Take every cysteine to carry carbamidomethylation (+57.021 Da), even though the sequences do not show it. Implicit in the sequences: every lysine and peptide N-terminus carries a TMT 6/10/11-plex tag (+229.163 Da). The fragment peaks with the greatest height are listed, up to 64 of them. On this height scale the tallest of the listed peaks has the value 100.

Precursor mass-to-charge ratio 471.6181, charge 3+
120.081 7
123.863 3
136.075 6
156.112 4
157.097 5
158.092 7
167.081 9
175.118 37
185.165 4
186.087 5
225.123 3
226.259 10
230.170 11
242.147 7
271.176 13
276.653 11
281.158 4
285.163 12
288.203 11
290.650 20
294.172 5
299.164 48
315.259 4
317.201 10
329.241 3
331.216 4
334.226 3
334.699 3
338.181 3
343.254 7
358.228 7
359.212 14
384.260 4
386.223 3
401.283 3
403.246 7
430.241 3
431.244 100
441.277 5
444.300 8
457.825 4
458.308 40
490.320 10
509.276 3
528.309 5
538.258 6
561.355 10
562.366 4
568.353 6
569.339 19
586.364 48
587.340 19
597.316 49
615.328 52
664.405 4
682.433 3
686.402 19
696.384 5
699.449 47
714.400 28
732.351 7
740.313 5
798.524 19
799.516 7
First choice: SNPSVLQGLLR (0.99)
Mods: only the fixed ones
Chemical formula: C59[13C]4H110N17[15N]O18
Calculated mass: 1411.8350 Da
Precursor mass error: -1.8 ppm
Matched intensity: 63%
Protein: E3 ubiquitin-protein ligase UBR4 (UBR4, Q5T4S7)
Taxon: Homo sapiens
Fragment matches: 175.118 = y1; 288.203 = y2; 401.283 = y3; 458.308 = y4; 586.364 = y5; 699.449 = y6; 798.524 = y7; 317.201 = b1; 431.244 = b2; 615.328 = b4; 714.400 = b5; 158.092 = y1-NH3; 271.176 = y2-NH3; 384.260 = y3-NH3; 441.277 = y4-NH3; 569.339 = y5-NH3; 597.316 = b4-H2O; 696.384 = b5-H2O; 403.246 = a2; 686.402 = a5; 186.087 = int. QG; 230.170 = whole tag

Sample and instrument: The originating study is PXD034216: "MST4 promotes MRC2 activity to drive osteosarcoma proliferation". The sample was sourced from Homo sapiens. Sample conditions: strain: SaOS-2; material: osteosarcoma cells; tmt mix: MST4 overexpression and empty vector control, three replicates each. The protease here was trypsin. MS2 spectra: HCD, acquired on Orbitrap Fusion.